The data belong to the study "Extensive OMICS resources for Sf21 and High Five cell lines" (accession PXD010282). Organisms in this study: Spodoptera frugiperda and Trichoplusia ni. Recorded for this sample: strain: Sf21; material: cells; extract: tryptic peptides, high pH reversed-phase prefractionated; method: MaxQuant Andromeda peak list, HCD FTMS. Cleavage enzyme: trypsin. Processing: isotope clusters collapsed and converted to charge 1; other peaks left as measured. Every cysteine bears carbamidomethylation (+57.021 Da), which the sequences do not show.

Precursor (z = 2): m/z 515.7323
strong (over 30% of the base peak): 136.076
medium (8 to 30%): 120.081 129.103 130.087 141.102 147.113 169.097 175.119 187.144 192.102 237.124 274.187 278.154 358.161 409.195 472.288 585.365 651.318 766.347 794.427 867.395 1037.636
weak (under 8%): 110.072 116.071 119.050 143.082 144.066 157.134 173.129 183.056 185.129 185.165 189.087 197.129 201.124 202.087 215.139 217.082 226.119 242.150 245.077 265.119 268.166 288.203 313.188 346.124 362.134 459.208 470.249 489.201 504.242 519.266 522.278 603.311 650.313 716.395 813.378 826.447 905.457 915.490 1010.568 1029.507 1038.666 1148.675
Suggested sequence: YTDELMMK
Posterior probability: 99%
PTMs: none | Calculated monoisotopic mass: 1029.4511 Da | Mass error: -1.0 ppm | Explained intensity: 51% | Cleavages seen: 7 of 7 | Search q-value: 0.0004 | From protein: Probable pseudouridine-5'-phosphatase (LOC118262816, A0A2H1VEM3) | Protein's organism: Spodoptera frugiperda | Order not shown by the fragments: none
Assignments: 129.103 y1-H2O | 130.087 y1-NH3 | 136.076 immonium Y | 147.113 y1 | 189.087 int. TD-CO | 217.082 int. TD | 237.124 a2 | 245.077 int. DE | 265.119 b2 | 278.154 y2 | 346.124 int. TDE | 358.161 int. DEL | 362.134 b3-H2O | 409.195 y3 | 459.208 int. TDEL | 489.201 int. DELM | 522.278 y4 | 651.318 y5 | 766.347 y6 | 867.395 y7